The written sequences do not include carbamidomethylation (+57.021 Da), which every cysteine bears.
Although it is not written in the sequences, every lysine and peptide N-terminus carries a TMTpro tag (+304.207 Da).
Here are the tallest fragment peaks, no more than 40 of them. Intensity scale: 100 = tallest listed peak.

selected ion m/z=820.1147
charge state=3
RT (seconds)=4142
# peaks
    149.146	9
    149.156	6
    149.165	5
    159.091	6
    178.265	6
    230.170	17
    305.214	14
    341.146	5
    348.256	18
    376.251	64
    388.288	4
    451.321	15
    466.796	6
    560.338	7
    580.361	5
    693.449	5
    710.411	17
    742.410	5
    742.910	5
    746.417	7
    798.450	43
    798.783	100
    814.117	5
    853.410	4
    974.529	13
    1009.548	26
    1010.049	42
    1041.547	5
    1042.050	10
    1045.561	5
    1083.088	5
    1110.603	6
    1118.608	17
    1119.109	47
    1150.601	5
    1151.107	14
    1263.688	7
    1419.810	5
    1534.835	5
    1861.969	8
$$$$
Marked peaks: 159.091 Imm-W | 305.214 tag ion | 348.256 a(1) | 376.251 b(1) | 451.321 y(1) | 560.338 b(3) | 580.361 y(2) | 693.449 y(3) | 710.411 y(10)-CH4SO 2+ | 742.410 y(10) 2+ | 742.910 y(10) 2+ isotope | 746.417 b(4) | 798.450 precursor-CH4SO 3+ | 798.783 precursor-CH4SO 3+ isotope | 974.529 b(6) | 1009.548 y(15)-CH4SO 2+ | 1010.049 y(15)-CH4SO 2+ isotope | 1041.547 y(15) 2+ | 1042.050 y(15) 2+ isotope | 1419.810 y(10)-CH4SO | 1534.835 y(11)-CH4SO
Top hit: APSWIDTGLSEM[+15.9949]RLEK with an M+1 precursor (prob. 40%)
Observed mass: 2457.322 Da (M+1 peak)

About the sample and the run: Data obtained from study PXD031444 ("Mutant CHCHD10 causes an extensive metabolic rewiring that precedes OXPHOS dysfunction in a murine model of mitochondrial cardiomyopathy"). Species sampled: Mus musculus. Conditions of this sample: material: heart. Proteins were cut into peptides with trypsin. Spectra were acquired by HCD fragmentation; the instrument was Orbitrap Fusion Lumos.